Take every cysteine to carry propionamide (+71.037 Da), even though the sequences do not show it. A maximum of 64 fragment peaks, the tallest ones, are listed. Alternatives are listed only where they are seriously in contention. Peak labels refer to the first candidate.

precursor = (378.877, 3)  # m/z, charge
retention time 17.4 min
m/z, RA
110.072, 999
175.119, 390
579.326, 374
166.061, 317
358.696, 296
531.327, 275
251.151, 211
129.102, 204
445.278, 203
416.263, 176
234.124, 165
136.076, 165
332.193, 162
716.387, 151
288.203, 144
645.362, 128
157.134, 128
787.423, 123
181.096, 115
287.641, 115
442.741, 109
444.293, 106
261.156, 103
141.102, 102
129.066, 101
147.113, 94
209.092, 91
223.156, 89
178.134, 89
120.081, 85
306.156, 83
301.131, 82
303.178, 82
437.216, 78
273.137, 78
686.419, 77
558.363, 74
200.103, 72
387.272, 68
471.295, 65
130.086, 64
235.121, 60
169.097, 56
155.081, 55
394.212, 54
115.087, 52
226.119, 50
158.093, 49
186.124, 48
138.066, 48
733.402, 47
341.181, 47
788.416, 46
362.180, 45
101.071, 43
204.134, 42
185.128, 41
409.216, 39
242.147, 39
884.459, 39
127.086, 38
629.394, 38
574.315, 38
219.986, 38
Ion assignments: 101.071 is Imm-Q, 110.072 is Imm-H, 136.076 is Imm-Y, 141.102 is int. PA-CO, 158.093 is y1-NH3, 169.097 is int. PA, 175.119 is y1, 223.156 is a2, 235.121 is int. HP, 251.151 is b2, 273.137 is int. HY-CO, 301.131 is int. HY, 303.178 is y2, 306.156 is int. HPA, 341.181 is y8+++, 358.696 is y5++, 394.212 is y6++, 416.263 is y3, 442.741 is y7++, 579.326 is y4, 716.387 is y5, 787.423 is y6
Possible identities: {"IHPAHYLQR": "99%"}
Modified residues: none
Formula: C52H79N17O12
Theoretical neutral mass: 1133.6094 Da
Cleavages seen: 8 of 8
Residues whose order the peaks leave open: none

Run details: The proteins had been digested by trypsin. Recorded on Q Exactive.